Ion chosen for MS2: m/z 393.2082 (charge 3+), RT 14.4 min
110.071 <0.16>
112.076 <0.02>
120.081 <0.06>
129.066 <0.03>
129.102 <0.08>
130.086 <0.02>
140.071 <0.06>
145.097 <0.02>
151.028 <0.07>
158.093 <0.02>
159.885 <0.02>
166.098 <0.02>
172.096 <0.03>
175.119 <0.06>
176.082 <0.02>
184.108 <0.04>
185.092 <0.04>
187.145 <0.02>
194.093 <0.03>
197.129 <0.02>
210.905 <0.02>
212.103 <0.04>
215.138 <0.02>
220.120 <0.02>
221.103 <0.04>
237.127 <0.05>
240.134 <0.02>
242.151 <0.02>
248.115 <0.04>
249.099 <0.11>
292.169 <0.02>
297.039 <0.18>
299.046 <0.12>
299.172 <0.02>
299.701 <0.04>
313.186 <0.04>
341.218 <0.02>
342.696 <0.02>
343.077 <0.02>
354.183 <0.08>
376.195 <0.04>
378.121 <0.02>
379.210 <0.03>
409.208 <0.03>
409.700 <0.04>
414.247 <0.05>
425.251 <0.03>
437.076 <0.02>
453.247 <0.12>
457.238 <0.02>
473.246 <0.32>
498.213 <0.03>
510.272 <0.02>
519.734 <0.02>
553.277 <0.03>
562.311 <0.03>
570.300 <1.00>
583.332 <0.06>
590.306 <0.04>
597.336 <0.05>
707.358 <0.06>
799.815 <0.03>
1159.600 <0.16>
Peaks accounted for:
m/z 175.119: y1
m/z 376.195: y3
m/z 473.246: y4
m/z 237.127: y4^2
m/z 570.300: y5
m/z 707.358: y6
m/z 354.183: y6^2
m/z 158.093: y1-NH3
m/z 553.277: y5-NH3
m/z 409.208: y7-H2O^2
m/z 409.700: y7-NH3^2
m/z 212.103: b2-H2O
m/z 453.247: b4-H2O
m/z 590.306: b5-H2O
m/z 185.092: internal PS
m/z 187.145: internal TI-CO
m/z 197.129: internal TI-H2O
m/z 215.138: internal TI
m/z 242.151: internal IQ
m/z 379.210: internal IQH
m/z 110.071: H immonium
Best match: QTIQHPPSNR, probability 0.99
Calculated mass: 1176.6000 Da | Bond coverage: 5 of 9 | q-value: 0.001 | Protein: Mothers against decapentaplegic homolog 4 (SMAD4, Q13485) | Protein positions: 180-189 | Residues the ladder does not order: Q1-Q4, S8-N9

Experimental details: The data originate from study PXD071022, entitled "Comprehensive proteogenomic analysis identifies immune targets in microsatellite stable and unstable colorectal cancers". The sample originates from Homo sapiens. Recorded for this sample: material: primary tumor tissue (colon); clinical group: colorectal adenocarcinoma; extract: HLA class I peptides (W6/32 immunoprecipitation). The peptides under study were measured in the absence of a protease digestion step. MS used: Orbitrap Ascend.